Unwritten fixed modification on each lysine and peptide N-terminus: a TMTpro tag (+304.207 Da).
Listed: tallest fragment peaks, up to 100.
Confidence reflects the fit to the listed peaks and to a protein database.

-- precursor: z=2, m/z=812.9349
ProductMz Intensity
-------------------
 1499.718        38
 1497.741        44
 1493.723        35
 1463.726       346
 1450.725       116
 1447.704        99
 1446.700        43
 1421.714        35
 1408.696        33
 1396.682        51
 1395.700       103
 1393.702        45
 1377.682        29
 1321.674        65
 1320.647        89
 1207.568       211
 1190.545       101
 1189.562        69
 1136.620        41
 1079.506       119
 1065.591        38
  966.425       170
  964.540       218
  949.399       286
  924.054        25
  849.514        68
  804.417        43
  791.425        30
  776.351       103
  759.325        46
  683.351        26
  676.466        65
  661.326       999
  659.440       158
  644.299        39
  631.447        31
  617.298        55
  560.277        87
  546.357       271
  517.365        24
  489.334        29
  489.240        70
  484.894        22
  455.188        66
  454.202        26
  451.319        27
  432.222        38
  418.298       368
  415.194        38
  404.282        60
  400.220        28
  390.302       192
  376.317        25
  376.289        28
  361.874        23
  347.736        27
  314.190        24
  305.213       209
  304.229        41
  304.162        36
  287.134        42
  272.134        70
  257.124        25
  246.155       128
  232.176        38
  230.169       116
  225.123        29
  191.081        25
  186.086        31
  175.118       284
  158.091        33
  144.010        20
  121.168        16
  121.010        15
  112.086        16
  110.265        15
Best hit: LQIW[Trp->Kynurenin]DTAGQER (0.60) or LQLW[Trp->Kynurenin]DTAGQER (0.25) or none of these (0.15)
Neutral mass: 1623.855 Da
Identified fragments, taking the likeliest candidate:
  112.086 immonium R-NH3
  158.091 y1-NH3
  175.118 y1
  186.086 int GQ
  257.124 int AGQ
  287.134 y2-NH3
  304.162 y2
  305.213 cleaved tag
  390.302 a1
  415.194 y3-NH3
  418.298 b1
  432.222 y3
  489.240 y4
  546.357 b2
  560.277 y5
  631.447 a3
  644.299 y6-NH3
  659.440 b3
  661.326 y6
  759.325 y7-NH3
  776.351 y7
  804.417 precursor-NH3++
  849.514 b4
  949.399 y8-NH3
  964.540 b5
  966.425 y8
  1065.591 b6
  1079.506 y9
  1136.620 b7
  1189.562 y10-H2O
  1190.545 y10-NH3
  1207.568 y10

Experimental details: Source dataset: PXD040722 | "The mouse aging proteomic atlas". Source species: Mus musculus. Sample conditions: strain: C57BL/6J; genotype: wild type; mixed in run: ages 6, 15, 24 and 30 months. enzyme=trypsin. For these measurements the instrument was Orbitrap Fusion Lumos.